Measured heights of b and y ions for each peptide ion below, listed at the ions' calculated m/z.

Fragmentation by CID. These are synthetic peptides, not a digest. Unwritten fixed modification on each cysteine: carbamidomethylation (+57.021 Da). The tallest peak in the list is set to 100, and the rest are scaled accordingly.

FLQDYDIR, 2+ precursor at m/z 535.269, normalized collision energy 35
922.463 <3> (y7)
895.420 <2> (b7)
809.379 <100> (y6)
782.336 <26> (b6)
681.320 <45> (y5)
667.309 <4> (b5)
566.293 <11> (y4)
504.245 <10> (b4)
461.735 <7> (y7^2+)
405.193 <28> (y6^2+)
403.230 <8> (y3)
389.218 <12> (b3)
288.203 <39> (y2)
261.160 <25> (b2)
175.119 <3> (y1)

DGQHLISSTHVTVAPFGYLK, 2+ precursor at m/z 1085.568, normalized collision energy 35
1747.876 <3> (b17)
1732.963 <5> (y16)
1690.855 <3> (b16)
1619.879 <24> (y15)
1506.795 <42> (y14)
1446.734 <49> (b14)
1419.763 <16> (y13)
1375.696 <29> (b13)
1332.731 <16> (y12)
1276.628 <7> (b12)
1231.683 <16> (y11)
1175.580 <30> (b11)
1094.625 <7> (y10)
1076.512 <29> (b10)
1028.055 <100> (y19^2+)
1012.515 <28> (b19^2+)
999.544 <7> (y18^2+)
995.556 <42> (y9)
955.973 <25> (b18^2+)
939.453 <8> (b9)
935.515 <26> (y17^2+)
894.508 <14> (y8)
874.442 <9> (b17^2+)
866.985 <4> (y16^2+)
838.405 <4> (b8)
810.443 <3> (y15^2+)
795.440 <55> (y7)
753.901 <1> (y14^2+)
751.373 <8> (b7)
724.403 <61> (y6)
723.870 <3> (b14^2+)
710.385 <1> (y13^2+)
666.869 <4> (y12^2+)
664.341 <29> (b6)
638.818 <1> (b12^2+)
627.350 <3> (y5)
616.345 <3> (y11^2+)
551.257 <22> (b5)
480.282 <8> (y4)
438.173 <9> (b4)
423.260 <3> (y3)

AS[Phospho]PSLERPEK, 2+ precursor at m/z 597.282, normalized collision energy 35
1047.451 <1> (b9)
955.521 <1> (y8)
858.468 <1> (y7)
821.355 <3> (b7)
771.436 <1> (y6)
665.254 <2> (b6)
658.352 <3> (y5)
536.212 <1> (b5)
529.309 <11> (y4)
524.229 <2> (b9^2+)
478.264 <100> (y8^2+)
411.181 <1> (b7^2+)
373.208 <5> (y3)